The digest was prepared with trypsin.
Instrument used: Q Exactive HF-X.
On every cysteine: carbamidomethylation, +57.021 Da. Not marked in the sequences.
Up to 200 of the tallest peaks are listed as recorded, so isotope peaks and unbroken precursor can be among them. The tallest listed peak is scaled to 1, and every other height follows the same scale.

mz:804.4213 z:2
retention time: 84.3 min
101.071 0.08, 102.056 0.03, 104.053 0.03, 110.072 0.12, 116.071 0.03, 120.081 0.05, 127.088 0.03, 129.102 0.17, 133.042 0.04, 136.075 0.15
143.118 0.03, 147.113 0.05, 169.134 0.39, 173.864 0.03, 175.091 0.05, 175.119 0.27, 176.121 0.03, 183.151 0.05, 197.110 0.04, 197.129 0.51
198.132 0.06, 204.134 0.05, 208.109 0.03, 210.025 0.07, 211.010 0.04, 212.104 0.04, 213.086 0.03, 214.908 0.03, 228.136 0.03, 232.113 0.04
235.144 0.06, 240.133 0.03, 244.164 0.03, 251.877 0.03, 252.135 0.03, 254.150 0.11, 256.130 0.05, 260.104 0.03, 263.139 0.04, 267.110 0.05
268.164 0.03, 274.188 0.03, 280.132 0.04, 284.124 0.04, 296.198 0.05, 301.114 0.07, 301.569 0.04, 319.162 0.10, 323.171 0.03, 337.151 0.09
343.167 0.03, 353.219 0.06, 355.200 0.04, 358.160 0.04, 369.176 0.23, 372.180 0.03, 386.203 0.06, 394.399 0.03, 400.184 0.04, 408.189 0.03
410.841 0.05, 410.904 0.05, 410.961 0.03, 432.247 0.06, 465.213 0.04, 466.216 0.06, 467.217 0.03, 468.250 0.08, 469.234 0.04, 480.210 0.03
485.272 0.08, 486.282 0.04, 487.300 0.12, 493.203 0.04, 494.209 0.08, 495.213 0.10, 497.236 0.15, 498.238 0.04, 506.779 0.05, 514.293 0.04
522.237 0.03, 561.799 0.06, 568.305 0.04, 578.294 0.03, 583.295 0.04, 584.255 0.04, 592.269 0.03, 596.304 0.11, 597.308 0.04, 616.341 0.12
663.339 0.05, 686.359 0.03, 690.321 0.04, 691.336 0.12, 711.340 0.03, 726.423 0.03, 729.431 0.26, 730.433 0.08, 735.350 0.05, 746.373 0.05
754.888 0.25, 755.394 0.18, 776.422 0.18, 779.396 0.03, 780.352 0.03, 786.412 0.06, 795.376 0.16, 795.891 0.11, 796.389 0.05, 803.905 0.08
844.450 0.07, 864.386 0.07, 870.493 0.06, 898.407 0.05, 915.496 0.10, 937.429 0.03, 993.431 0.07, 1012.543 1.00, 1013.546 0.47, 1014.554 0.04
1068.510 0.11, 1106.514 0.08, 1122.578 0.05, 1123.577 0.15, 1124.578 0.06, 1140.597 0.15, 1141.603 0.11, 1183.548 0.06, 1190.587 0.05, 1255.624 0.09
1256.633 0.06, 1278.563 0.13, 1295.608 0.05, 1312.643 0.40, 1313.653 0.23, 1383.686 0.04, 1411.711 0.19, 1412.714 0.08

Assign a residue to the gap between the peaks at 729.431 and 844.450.
The gap amounts to 115.019; the matching residue is aspartate (D) at residue mass 115.027.

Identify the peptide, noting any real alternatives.
VPVGDQPADIEAQIR 0.99

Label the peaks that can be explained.
101.071 imm(Q), 102.056 imm(E), 169.134 a2, 175.119 y1, 176.121 y1 isotope, 197.129 b2, 198.132 b2 isotope, 254.150 internal PVG, 284.124 internal PAD, 296.198 b3, 301.114 internal GDQ, 353.219 b4, 358.160 internal DIE, 369.176 internal PVGD, 400.184 internal VGDQ, 468.250 b5, 487.300 y4, 497.236 internal PVGDQ, 498.238 internal PVGDQ isotope, 506.779 y9^2, 561.799 y10-H2O^2, 578.294 b6-H2O, 596.304 b6, 597.308 b6 isotope, 616.341 y5, 729.431 y6, 730.433 y6 isotope, 746.373 b8-H2O, 754.888 y14^2, 755.394 y14^2 isotope, 844.450 y7, 915.496 y8, 1012.543 y9, 1013.546 y9 isotope, 1014.554 y9 2nd isotope, 1122.578 y10-H2O, 1123.577 y10-NH3, 1124.578 y10-NH3 isotope, 1140.597 y10, 1141.603 y10 isotope, 1255.624 y11, 1256.633 y11 isotope, 1295.608 y12-NH3, 1312.643 y12, 1313.653 y12 isotope, 1411.711 y13, 1412.714 y13 isotope

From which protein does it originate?
dynamin GTPase (DPMN_149681, A0A9D4J4X5, Dreissena polymorpha), residues 89 to 103.

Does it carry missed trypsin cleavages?
There are none.

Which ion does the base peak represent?
The peak at m/z 1012.543 belongs to y9, i.e. the last 9 residues (PADIEAQIR), charge 1+.